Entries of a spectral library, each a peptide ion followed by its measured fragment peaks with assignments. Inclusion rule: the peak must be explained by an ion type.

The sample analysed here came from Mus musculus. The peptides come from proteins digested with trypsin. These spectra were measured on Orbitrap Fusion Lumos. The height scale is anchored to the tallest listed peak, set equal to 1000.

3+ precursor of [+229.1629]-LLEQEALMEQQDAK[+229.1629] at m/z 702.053
217.137: 47 = internal-LM-CO
230.171: 460 = tag ion
233.096: 63 = internal-ME-CO
240.098: 226 = internal-EQ-H2O
244.093: 27 = internal-QD
245.132: 28 = internal-LM
258.109: 102 = internal-EQ
261.091: 87 = internal-ME
315.260: 82 = a1
336.698: 49 = y4-H2O^2+
343.255: 222 = b1
376.276: 512 = y1
389.149: 35 = internal-MEQ
400.727: 90 = y5-H2O^2+
447.314: 647 = y2
456.339: 281 = b2
544.330: 35 = y3-H2O
557.386: 35 = a3
562.341: 454 = y3
585.382: 485 = b3
672.389: 32 = y4-H2O
673.374: 139 = y4-NH3
685.446: 55 = a4
690.400: 287 = y4
713.441: 489 = b4
800.446: 38 = y5-H2O
801.432: 149 = y5-NH3
814.489: 127 = a5
818.458: 99 = y5
842.483: 793 = b5
885.525: 111 = a6
895.510: 27 = b6-H2O
896.502: 28 = b6-NH3
913.520: 1000 = b6
929.490: 58 = y6-H2O
947.501: 110 = y6
998.609: 69 = a7
1026.604: 374 = b7
1078.542: 58 = y7
1157.644: 52 = b8
1286.687: 33 = b9
Estimated confidence: almost certain

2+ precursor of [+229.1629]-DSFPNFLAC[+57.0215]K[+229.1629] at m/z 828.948
120.081: 130 = Imm-F
133.043: 36 = Imm-C(cam)
212.104: 308 = internal-PN
230.171: 1000 = tag ion
234.124: 30 = internal-NF-CO
262.120: 28 = internal-NF
345.198: 678 = b1
359.173: 300 = internal-FPN
376.277: 343 = y1
404.236: 446 = a2
414.220: 76 = b2-H2O
432.230: 832 = b2
472.257: 64 = internal-PNFL
536.308: 438 = y2
543.294: 43 = internal-PNFLA
551.305: 748 = a3
561.289: 99 = b3-H2O
579.299: 620 = b3
607.345: 509 = y3
676.352: 59 = b4
720.430: 240 = y4
762.401: 89 = a5
790.396: 327 = b5
867.498: 152 = y5
909.469: 273 = a6
937.464: 259 = b6
981.542: 79 = y6
1022.553: 51 = a7
1050.549: 147 = b7
1078.594: 326 = y7
1121.585: 66 = b8
1225.663: 27 = y8
1312.696: 36 = y9
Estimated confidence: almost certain

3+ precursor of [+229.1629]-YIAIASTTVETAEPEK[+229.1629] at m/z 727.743
136.076: 108 = Imm-Y
173.129: 93 = internal-TV-CO
201.124: 77 = internal-TV
229.119: 47 = internal-VE
230.171: 848 = tag ion
301.690: 107 = y3^2+
376.276: 672 = y1
393.234: 118 = b1
487.309: 56 = y2-H2O
505.319: 159 = y2
506.319: 175 = b2
577.355: 576 = b3
602.372: 1000 = y3
690.439: 611 = b4
713.404: 100 = y4-H2O
731.414: 140 = y4
761.476: 489 = b5
802.451: 81 = y5
830.499: 84 = b6-H2O
848.508: 194 = b6
903.497: 84 = y6
931.545: 123 = b7-H2O
949.555: 49 = b7
1032.592: 150 = b8-H2O
Estimated confidence: almost certain

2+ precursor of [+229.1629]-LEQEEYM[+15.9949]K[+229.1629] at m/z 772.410
136.076: 30 = Imm-Y
230.171: 1000 = tag ion
315.260: 216 = a1
343.255: 248 = b1
369.141: 22 = internal-EQE-H2O
376.276: 227 = y1
387.152: 22 = internal-EQE
444.303: 107 = a2
459.314: 188 = y2-CH4SO
472.297: 303 = b2
572.361: 72 = a3
600.356: 194 = b3
622.377: 182 = y3-CH4SO
701.404: 121 = a4
729.399: 277 = b4
740.409: 699 = prec-CH4SO^2+
751.420: 125 = y4-CH4SO
830.447: 144 = a5
858.441: 372 = b5
880.462: 78 = y5-CH4SO
993.510: 327 = a6
1008.520: 78 = y6-CH4SO
1021.505: 165 = b6
1104.541: 67 = b7-CH4SO
1137.563: 103 = y7-CH4SO
Estimated confidence: almost certain

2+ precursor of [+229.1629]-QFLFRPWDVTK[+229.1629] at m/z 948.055
120.081: 121 = Imm-F
159.092: 70 = Imm-W
230.171: 1000 = tag ion
330.235: 50 = a1
358.230: 173 = b1
376.277: 239 = y1
399.167: 80 = internal-PWD
477.302: 43 = a2
477.324: 66 = y2
505.299: 132 = b2
576.393: 60 = y3
618.383: 116 = b3
673.410: 135 = y4-H2O
765.452: 46 = b4
904.525: 88 = b5-NH3
974.553: 64 = y6
1319.712: 134 = b8
Estimated confidence: almost certain